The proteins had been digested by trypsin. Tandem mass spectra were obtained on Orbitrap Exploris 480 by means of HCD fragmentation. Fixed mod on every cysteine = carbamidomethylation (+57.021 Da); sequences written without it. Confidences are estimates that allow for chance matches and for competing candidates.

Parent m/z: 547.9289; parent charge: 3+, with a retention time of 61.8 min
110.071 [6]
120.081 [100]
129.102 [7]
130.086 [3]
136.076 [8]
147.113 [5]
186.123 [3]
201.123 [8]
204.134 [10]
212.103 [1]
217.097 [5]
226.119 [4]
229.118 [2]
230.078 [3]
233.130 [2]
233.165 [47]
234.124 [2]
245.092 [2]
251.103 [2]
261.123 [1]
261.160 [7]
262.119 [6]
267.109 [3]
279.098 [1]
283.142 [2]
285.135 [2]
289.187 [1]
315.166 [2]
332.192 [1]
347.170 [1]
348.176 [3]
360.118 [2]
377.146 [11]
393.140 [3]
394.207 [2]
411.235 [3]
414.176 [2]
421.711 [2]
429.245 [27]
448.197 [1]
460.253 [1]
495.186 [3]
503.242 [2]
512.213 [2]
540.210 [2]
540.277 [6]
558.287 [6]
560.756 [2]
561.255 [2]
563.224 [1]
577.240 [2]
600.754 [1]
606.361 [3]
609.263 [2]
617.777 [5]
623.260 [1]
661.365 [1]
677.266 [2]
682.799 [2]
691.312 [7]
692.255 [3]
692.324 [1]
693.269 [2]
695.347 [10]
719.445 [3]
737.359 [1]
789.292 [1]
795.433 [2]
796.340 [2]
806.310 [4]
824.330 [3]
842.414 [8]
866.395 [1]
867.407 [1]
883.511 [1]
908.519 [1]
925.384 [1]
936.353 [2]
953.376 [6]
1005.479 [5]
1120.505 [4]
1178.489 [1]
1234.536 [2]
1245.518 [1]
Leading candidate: FIFNDYFHEPQGK
ID confidence: secure, 99%
Runners-up: none found
Modifications: none
Calculated monoisotopic mass: 1640.7623 Da
Intensity explained: 81%
Bond coverage: 11 of 12
Order taken from the database: F1-I2
Fragment annotation: 110.071 imm(H), 120.081 imm(F), 129.102 y1-H2O+, 130.086 y1-NH3+, 136.076 imm(Y), 147.113 y1+, 186.123 y2-H2O+, 204.134 y2+, 226.119 PQ internal, 230.078 ND internal, 233.165 a2+, 234.124 FN-CO internal, 251.103 DY-CO internal, 261.160 b2+, 262.119 FN internal, 267.109 HE internal, 279.098 DY internal, 283.142 PQG internal, 285.135 FH internal, 315.166 y3-NH3+, 332.192 y3+, 348.176 y6++, 377.146 FND internal, 393.140 NDY internal, 411.235 y4-H2O+, 414.176 FHE internal, 421.711 y7++, 429.245 y4+, 448.197 YFH internal, 503.242 y8++, 540.210 FNDY internal, 540.277 y5-H2O+, 558.287 y5+, 560.756 y9++, 561.255 y9++ M+1, 563.224 DYFH internal, 577.240 YFHE internal, 609.263 y10-NH3++, 617.777 y10++, 682.799 y11-NH3++, 691.312 y11++, 695.347 y6+, 842.414 y7+, 1005.479 y8+, 1120.505 y9+, 1234.536 y10+